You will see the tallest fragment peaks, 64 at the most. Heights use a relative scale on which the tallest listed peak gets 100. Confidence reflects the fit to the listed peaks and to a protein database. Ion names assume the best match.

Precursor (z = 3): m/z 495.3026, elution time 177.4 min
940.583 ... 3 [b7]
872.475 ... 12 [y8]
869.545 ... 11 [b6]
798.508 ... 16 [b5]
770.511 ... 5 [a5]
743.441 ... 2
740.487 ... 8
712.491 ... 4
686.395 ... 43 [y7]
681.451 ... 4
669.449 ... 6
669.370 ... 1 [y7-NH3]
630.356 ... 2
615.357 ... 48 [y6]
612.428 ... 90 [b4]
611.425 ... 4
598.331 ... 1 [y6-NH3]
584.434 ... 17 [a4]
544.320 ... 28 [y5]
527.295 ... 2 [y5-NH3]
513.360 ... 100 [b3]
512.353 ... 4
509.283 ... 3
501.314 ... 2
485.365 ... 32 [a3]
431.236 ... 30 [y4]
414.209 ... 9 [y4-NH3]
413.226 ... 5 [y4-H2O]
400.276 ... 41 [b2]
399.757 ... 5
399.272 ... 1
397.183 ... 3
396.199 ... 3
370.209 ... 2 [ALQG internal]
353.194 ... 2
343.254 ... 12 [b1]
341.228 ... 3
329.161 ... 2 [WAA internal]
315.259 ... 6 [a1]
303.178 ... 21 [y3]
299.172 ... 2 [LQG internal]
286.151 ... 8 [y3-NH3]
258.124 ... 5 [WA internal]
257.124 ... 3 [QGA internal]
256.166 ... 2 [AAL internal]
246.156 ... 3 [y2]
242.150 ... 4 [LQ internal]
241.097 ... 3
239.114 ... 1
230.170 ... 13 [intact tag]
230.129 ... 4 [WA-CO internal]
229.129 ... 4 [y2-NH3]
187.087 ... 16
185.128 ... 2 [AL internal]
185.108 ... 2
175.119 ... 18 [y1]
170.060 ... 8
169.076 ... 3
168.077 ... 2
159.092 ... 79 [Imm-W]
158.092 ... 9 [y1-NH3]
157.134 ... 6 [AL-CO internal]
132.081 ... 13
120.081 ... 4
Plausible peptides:
1) [+229.1629]-LGLVWAALQGAR, probability 0.99
Elemental formula: C66[13C]4H115N18[15N]O16 | Error: -0.9 ppm | Matched intensity: 87% | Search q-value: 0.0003 | Neutral mass: 1482.886 Da | Order not fixed by the main ion series: none

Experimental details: In terms of species, the sample is from Homo sapiens. The sample: material: lung tissue; clinical group: never-smoker lung adenocarcinoma without EGFR or ALK alteration; extract: tryptic peptides, high-pH reversed-phase fraction, global proteome; fraction: 18. Digestion of the proteins employed trypsin. Tandem mass spectra were obtained on Q Exactive by means of HCD fragmentation.